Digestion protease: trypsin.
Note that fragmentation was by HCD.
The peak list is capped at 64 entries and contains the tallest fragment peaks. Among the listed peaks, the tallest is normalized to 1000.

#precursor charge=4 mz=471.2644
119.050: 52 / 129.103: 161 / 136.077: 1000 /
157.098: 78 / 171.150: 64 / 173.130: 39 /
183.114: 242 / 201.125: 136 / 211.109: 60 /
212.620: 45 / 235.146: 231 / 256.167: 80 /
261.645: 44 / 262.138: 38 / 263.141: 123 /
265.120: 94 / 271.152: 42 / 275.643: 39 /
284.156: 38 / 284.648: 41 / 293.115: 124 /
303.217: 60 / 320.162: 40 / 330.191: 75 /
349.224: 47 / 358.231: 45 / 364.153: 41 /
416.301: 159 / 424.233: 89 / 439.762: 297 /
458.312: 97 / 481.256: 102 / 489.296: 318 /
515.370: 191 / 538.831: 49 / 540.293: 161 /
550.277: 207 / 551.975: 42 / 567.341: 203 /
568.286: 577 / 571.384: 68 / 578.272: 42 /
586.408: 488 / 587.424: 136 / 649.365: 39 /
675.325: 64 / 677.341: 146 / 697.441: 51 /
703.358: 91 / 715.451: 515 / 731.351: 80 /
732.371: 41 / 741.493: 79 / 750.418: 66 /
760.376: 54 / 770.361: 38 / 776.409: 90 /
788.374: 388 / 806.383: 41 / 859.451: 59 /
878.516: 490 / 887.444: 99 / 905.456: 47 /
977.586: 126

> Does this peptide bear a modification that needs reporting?
Modifications to report: none.

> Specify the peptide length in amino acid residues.
Number of residues: 17.

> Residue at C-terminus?
It is lysine (K).

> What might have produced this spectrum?
1) EVGRGSYGVVYEAVIRK [0.99]

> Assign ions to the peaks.
y2 (303.22); y3 (416.30); y4 (515.37); y5 (586.41); y6 (715.45); y6^2 (358.23); y7 (878.52); y7^2 (439.76); y8 (977.59); y8^2 (489.30); y9^2 (538.83); y10^2 (567.34); y15^3 (551.98); b8 (806.38); b9 (905.46); y1-18 (129.10); y6-18 (697.44); y6-18^2 (349.22); b2-18 (211.11); b4-18 (424.23); b4-18^2 (212.62); b5-18 (481.26); b6-18 (568.29); b6-18^2 (284.65); b7-18 (731.35); b8-18 (788.37); b9-18 (887.44); a2 (201.13); internal VG (157.10); internal VY-28 (235.15); internal GVV (256.17); internal VY (263.14); internal YE-28 (265.12); internal GRG (271.15); internal YE (293.12); internal YGV (320.16); internal YEA (364.15); immonium Y (136.08)

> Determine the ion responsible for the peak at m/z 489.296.
m/z 489.296: y8^2, the last 8 residues (VYEAVIRK), charge 2+.

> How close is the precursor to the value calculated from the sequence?
That is an error of +9.4 ppm, since the calculated m/z is 471.2600.